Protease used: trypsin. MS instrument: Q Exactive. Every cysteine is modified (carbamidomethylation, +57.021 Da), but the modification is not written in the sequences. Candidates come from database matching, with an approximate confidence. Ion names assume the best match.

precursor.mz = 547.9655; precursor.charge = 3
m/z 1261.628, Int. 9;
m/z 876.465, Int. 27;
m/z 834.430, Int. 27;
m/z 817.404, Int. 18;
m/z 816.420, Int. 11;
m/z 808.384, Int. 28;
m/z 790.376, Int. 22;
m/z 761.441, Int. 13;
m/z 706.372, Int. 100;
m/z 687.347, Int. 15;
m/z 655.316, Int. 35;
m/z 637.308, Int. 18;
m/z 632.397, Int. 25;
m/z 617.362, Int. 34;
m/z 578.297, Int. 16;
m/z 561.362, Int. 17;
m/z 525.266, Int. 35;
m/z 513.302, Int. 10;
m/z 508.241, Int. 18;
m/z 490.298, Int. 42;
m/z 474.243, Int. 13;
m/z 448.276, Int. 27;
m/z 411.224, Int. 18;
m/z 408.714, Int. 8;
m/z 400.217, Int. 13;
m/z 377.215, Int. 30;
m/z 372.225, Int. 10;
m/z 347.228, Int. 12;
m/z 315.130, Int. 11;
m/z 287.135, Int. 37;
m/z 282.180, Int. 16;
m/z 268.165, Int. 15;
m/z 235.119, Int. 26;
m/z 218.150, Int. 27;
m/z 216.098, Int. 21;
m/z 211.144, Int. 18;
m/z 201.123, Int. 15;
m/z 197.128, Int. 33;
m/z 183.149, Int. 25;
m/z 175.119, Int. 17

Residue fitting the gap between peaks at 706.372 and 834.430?
For a gap of 128.058, the match is glutamine (Q), with residue mass 128.059.

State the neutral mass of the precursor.
From (m/z − 1.00728) × 3 we get 1640.875 Da.

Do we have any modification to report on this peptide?
No, nothing to report.

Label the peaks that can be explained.
175.119 (y1) | 268.165 (b3) | 282.180 (int APL) | 315.130 (int AEN) | 377.215 (y3) | 408.714 (y7-H2O^2) | 411.224 (int PLAE) | 490.298 (y4) | 525.266 (int PLAEN) | 706.372 (y6) | 816.420 (y7-H2O) | 817.404 (y7-NH3) | 834.430 (y7) | 1261.628 (y11)

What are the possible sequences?
- VAPLAENLQSELTTR (almost certain)

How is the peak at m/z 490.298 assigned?
At m/z 490.298: y4, corresponding to the last 4 residues (LTTR), charge 1+.

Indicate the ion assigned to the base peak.
The peak at m/z 706.372 belongs to y6, i.e. the last 6 residues (SELTTR), charge 1+.